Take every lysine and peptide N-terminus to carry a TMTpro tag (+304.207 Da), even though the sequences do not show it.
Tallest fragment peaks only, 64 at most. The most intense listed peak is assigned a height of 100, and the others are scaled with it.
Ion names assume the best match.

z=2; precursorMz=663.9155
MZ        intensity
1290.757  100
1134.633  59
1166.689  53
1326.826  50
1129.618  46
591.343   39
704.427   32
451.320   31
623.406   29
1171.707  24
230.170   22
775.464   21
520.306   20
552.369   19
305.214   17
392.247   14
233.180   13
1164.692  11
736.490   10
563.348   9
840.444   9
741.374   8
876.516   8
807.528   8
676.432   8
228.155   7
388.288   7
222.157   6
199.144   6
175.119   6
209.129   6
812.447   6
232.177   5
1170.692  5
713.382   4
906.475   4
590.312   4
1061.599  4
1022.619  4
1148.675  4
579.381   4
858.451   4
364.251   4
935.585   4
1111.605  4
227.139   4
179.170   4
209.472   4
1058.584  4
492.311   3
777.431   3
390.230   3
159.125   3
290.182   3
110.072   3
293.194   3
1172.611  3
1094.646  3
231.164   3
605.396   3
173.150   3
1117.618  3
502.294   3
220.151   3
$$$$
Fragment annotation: 451.320 (y1+ +K), 552.369 (y2+ +T), 623.406 (y3+ +A), 736.490 (y4+ +I), 807.528 (y5+ +A), 935.585 (y6+ +Q), 392.247 (b1+ +S), 520.306 (b2+ +Q), 591.343 (b3+ +A), 704.427 (b4+ +I), 775.464 (b5+ +A), 876.516 (b6+ +T), 605.396 (y3-H2O+), 502.294 (b2-H2O+), 364.251 (a1+), 492.311 (a2+), 563.348 (a3+), 676.432 (a4+), 1326.826 (parent+), 305.214 (tag ion)
Best match: SQAIATK, probability 99%
Modifications: only the fixed ones; Bonds covered: 6 of 6; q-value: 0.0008; Source protein: Apolipoprotein B-100 (APOB, P04114); Measured neutral mass: 1325.816 Da; Residues whose order the peaks leave open: none

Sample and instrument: The origin of the sample is Homo sapiens. Digest: trypsin. MS instrument: Q Exactive HF-X. The peak lists were processed by MaxQuant, which moves fragments of known charge to their 1+ m/z.